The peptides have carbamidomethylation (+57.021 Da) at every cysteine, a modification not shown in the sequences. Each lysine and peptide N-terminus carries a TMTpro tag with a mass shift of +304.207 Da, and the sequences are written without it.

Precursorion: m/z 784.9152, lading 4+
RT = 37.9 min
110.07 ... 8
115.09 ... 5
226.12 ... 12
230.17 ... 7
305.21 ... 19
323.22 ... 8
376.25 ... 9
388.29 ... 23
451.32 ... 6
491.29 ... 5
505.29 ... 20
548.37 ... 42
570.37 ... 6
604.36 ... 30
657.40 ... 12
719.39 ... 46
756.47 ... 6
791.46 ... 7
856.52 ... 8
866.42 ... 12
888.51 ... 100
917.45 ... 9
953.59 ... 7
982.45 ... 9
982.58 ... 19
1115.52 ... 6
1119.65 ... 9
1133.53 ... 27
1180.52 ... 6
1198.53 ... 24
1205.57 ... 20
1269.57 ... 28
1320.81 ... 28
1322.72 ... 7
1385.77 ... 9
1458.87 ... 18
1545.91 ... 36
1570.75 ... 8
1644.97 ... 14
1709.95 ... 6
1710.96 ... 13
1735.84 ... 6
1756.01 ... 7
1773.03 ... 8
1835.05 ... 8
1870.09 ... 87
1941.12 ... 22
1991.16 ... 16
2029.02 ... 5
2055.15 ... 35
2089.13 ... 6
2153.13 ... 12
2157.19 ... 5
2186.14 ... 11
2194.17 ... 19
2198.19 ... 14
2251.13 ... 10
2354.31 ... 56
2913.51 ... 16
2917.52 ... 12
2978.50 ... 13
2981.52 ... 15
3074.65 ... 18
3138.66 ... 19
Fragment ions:
451.32 → y1 +K
548.37 → y2 +P
791.46 → y5 +GGE
888.51 → y6 +P
1320.81 → y7 +K
2055.15 → y14
376.25 → b1 +A
505.29 → b2 +E
604.36 → b3 +V
719.39 → b4 +D
866.42 → b5 +M(+15.99)
917.45 → b6-CH4SO
1133.53 → b8-CH4SO
657.40 → int(SHK)
756.47 → int(VSHK)
110.07 → imm H
305.21 → intact tag
Best hit: AEVDM(+15.99)DTDAPQVSHKPGGEPK (confidence 0.99)
Modified residues: oxidation on M5
Elemental formula: C116[13C]21H221N29[15N]6O45S
Calculated mass: 3135.6328 Da
Share of listed intensity explained: 37%
Backbone bonds with an ion: 11 of 20
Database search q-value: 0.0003
Neutral mass: 3135.632 Da

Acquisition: Organism(s): Rattus norvegicus. Sample conditions: material: hippocampus; time: aged (70 weeks old at start); tmt mix: ethanol gavage and water gavage rats; fraction: 18. The digest was prepared with trypsin. Instrument used: Q Exactive HF.